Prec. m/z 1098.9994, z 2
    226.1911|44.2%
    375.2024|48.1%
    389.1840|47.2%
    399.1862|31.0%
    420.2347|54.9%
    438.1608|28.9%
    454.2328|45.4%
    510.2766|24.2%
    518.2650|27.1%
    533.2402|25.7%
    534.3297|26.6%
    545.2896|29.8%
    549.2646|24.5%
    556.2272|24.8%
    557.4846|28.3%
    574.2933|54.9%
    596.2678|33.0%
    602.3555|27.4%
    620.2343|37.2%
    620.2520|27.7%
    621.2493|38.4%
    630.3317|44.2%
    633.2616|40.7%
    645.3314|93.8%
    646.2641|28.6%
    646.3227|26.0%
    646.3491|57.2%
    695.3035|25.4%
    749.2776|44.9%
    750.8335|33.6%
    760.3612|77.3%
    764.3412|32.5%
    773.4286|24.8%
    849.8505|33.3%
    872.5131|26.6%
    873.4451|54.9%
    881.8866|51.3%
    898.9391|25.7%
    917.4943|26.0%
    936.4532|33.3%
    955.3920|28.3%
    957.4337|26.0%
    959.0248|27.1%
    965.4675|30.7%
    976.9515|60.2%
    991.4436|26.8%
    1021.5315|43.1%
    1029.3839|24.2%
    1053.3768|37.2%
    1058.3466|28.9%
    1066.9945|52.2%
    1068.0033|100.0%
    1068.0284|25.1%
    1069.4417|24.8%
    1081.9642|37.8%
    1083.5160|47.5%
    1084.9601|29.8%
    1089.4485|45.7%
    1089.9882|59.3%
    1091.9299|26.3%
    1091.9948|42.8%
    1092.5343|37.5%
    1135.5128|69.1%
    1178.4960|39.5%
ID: M[+15.9949]PPYDEQTQAFIDAAQEAR, probable
Modified residues: oxidation on M1
Monoisotopic mass: 2195.9793 Da
Cleavages seen: 8 of 18
Protein: Glucosidase 2 subunit beta (PRKCSH, P14314)
Organism: Homo sapiens
Measured neutral mass: 2195.984 Da
Residues whose order the peaks leave open: M1-P2, P3-D5, Q7-F11, A15-Q16, E17-R19
Peak identities: 375.2024 = y3, 574.2933 = y5, 645.3314 = y6, 760.3612 = y7, 873.4451 = y8, 976.9515 = y17(2+), 620.2343 = b5, 749.2776 = b6, 1066.9945 = p-64(2+), 1089.9882 = p-18(2+)

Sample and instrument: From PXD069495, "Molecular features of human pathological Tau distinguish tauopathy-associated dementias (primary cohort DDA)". The sample originates from Homo sapiens. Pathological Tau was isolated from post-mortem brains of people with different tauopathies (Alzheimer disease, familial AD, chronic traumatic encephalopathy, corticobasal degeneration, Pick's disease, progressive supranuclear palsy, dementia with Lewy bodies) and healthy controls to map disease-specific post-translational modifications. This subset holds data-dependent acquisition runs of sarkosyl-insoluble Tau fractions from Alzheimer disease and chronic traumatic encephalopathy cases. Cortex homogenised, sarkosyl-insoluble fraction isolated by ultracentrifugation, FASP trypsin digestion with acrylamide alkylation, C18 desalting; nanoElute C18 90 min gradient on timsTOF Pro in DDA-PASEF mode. Digestion of the proteins employed trypsin. Instrument | timsTOF Pro.